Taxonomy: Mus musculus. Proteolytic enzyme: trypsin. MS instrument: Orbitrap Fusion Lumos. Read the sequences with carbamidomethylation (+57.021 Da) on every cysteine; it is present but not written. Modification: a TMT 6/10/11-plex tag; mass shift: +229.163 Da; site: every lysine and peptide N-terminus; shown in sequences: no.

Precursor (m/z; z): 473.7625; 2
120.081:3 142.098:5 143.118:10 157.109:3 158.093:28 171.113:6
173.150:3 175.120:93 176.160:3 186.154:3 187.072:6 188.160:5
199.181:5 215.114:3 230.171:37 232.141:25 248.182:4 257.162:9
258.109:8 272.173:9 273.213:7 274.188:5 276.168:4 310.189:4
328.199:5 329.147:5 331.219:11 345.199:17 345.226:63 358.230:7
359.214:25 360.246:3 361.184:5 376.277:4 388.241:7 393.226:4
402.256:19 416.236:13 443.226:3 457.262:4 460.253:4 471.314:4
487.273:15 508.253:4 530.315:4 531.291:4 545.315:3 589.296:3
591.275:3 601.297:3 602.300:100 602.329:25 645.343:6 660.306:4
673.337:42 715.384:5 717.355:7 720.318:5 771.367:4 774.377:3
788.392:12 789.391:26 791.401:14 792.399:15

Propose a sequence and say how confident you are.
1. DAADAVR (near certain)

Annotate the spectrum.
175.120 -> y1 +R, 274.188 -> y2 +V, 345.226 -> y3 +A, 460.253 -> y4 +D, 531.291 -> y5 +A, 602.329 -> y6 +A, 345.199 -> b1 +D, 416.236 -> b2 +A, 487.273 -> b3 +A, 602.300 -> b4 +D, 673.337 -> b5 +A, 157.109 -> y1-18, 158.093 -> y1-17, 257.162 -> y2-17, 328.199 -> y3-17, 443.226 -> y4-17, 388.241 -> a2, 645.343 -> a5, 143.118 -> int. AV-28, 171.113 -> int. AV, 187.072 -> int. AD, 258.109 -> int. AAD, 329.147 -> int. AADA, 230.171 -> intact tag